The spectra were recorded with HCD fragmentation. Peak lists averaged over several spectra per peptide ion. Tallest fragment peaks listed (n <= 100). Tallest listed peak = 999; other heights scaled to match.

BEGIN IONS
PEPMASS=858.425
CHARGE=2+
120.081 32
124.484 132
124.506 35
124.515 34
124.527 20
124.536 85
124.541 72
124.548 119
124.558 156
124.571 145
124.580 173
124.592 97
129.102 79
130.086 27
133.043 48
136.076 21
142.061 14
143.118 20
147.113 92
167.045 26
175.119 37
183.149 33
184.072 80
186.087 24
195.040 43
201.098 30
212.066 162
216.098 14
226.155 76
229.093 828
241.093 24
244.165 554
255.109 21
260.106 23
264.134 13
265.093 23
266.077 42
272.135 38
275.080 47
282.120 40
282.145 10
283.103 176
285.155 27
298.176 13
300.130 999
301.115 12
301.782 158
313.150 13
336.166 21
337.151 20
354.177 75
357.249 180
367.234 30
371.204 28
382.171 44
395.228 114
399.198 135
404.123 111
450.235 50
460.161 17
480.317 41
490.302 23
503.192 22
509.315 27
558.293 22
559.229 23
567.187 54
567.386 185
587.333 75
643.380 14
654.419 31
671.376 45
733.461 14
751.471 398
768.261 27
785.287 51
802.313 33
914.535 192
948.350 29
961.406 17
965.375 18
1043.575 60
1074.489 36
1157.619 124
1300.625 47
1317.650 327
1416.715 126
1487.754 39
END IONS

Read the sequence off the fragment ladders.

In neutral form, the 2+ precursor at m/z 858.425 has a mass of 1714.835 Da.

We read the y series from the C-terminus, starting from water plus a proton (19.018):
y1 147.113: +128.095 = K
y2 244.165: +97.052 = P
y3 357.249: +113.084 = L/I
y5 567.386: +210.137 = a gap that could be L/I + P
y6 654.419: +87.033 = S
y7 751.471: +97.052 = P
y8 914.535: +163.064 = Y
y9 1043.575: +129.040 = E
y10 1157.619: +114.044 = N
y(n) 1317.650: +160.031 = a gap that could be C + G
y(n) 1416.715: +99.065 = V
y(n) 1487.754: +71.039 = A
Gap from the last y ion to MH+: 228.09 = a gap that could be M + P, or N + N

From the N-terminus, the b series, with one proton (1.007) as its origin:
b2 229.093: +228.086 = a gap that could be M + P, or N + N
b3 300.130: +71.037 = A
b4 399.198: +99.068 = V
b(n) 559.229: +160.031 = a gap that could be C + G
b(n) 802.313: +243.084 = a gap that could be D + Q, or E + N, or G + W
b(n) 965.375: +163.062 = Y

That gives [228.086]AV[160.031]NEYPS[210.137]LPK; these steps do not settle the rest. Each L may be isoleucine.

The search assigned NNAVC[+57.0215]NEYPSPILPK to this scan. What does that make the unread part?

228.086 Da is NN, whose residues add up to 228.086.
160.031 Da is C[+57.0215], whose residues add up to 160.031.
210.137 Da is PI, whose residues add up to 210.137.
The peptide's calculated mass is 1714.835 Da.

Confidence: 99%
Peak identities:
- 129.102: y1-H2O
- 130.086: y1-NH3
- 133.043: Imm-C(cam)
- 136.076: Imm-Y
- 147.113: y1
- 186.087: int(NA)
- 201.098: a2
- 212.066: b2-NH3
- 226.155: y2-H2O
- 229.093: b2
- 244.165: y2
- 260.106: int(VC[+57.0215])
- 264.134: int(PSP-H2O)
- 272.135: a3
- 275.080: int(C[+57.0215]N)
- 282.120: b3-H2O
- 282.145: int(PSP)
- 283.103: b3-NH3
- 285.155: int(NAV)
- 298.176: int(SPI)
- 300.130: b3
- 357.249: y3
- 367.234: y7-H2O 2+
- 371.204: a4
- 382.171: b4-NH3
- 395.228: int(PSPI)
- 399.198: b4
- 404.123: int(C[+57.0215]NE)
- 503.192: int(VC[+57.0215]NE)
- 559.229: b5
- 567.187: int(C[+57.0215]NEY)
- 567.386: y5
- 654.419: y6
- 733.461: y7-H2O
- 751.471: y7
- 785.287: b7-NH3
- 802.313: b7
- 914.535: y8
- 948.350: b8-NH3
- 965.375: b8
- 1043.575: y9
- 1157.619: y10
- 1300.625: y11-NH3
- 1317.650: y11
- 1416.715: y12
- 1487.754: y13